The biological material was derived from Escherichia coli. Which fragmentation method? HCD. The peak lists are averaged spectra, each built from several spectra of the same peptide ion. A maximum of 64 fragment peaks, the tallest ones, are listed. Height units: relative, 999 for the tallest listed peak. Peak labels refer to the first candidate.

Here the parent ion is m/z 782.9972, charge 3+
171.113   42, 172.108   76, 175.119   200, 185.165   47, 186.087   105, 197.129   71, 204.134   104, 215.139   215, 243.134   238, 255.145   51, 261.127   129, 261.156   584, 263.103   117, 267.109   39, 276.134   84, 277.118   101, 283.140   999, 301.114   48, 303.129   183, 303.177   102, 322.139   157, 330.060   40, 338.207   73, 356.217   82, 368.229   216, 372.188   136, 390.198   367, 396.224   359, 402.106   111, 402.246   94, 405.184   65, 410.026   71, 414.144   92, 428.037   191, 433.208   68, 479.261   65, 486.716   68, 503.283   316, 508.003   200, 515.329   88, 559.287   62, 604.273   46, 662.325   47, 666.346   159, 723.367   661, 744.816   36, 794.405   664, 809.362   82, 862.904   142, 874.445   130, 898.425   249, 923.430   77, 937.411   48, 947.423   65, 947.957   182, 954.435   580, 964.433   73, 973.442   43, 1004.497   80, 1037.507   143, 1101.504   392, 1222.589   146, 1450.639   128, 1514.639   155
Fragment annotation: y2 +GK = 204.134 | y3 +G = 261.156 | y4 +E = 390.198 | y5 +L = 503.283 | y6 +Y = 666.346 | y7 +G = 723.367 | y8 +A = 794.405 | y9 +C(cam) = 954.435 | y10 +F = 1101.504 | b3 +SAY = 322.139 | b6 +PGQ = 604.273 | y4-H2O = 372.188 | y9-NH3 = 937.411 | y18-H3PO4 2+ = 964.433 | GQ internal = 186.087 | IT-H2O internal = 197.129 | IT internal = 215.139 | LE internal = 243.134 | YP internal = 261.127 | PGQ internal = 283.140 | PGQI internal = 396.224
Candidates:
1. SAYPGQITS(ph)NM(ox)FC(cam)AGYLEGGK (low, 50%)
2. SAYPGQIT(ph)SNM(ox)FC(cam)AGYLEGGK (low, 45%)
The fragments leave the site open.